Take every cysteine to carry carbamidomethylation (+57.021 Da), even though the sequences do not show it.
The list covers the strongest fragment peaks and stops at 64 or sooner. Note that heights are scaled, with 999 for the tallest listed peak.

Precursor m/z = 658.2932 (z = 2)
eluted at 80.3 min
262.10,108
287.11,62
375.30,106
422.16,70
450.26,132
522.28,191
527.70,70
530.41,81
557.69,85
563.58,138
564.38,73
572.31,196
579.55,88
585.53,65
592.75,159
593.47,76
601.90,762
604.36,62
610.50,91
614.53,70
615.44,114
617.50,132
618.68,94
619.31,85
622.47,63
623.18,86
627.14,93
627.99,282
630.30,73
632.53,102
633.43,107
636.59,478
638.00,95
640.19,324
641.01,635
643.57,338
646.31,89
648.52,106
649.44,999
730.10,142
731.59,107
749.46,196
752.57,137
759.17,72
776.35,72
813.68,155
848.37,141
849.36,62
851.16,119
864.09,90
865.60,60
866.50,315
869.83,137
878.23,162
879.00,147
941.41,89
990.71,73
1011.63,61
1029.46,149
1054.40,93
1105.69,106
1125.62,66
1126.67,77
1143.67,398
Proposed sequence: [+43.0058]-ENYNTEFLDK
Est. probability: 0.90
Modifications: carbamylation on the N-terminus | Monoisotopic mass: 1314.5728 Da | Error: -0.7 ppm | Cleavages seen: 7 of 9 | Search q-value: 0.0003 | Taxon: Bacillus subtilis | Neutral mass: 1314.572 Da | Order not shown by the fragments: T5-E6, D9-K10
Interpreted peaks:
y2	262.10
b2	287.11
y3	375.30
a3	422.16
b3	450.26
y4	522.28
y9 2+	572.31
y5-H2O	633.43
precursor-H2O 2+	649.44
y6	752.57
b6-H2O	776.35
y7	866.50
b7	941.41
y8-H2O	1011.63
y8	1029.46
b8	1054.40
y9-H2O	1125.62
y9-NH3	1126.67
y9	1143.67

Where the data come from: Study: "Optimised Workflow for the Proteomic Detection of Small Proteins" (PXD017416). Species of origin: Bacillus subtilis subsp. subtilis str. 168. Peptides were generated by digestion with trypsin. Fragmented by CID. Low-resolution MS/MS; allow 0.5 m/z on fragment masses.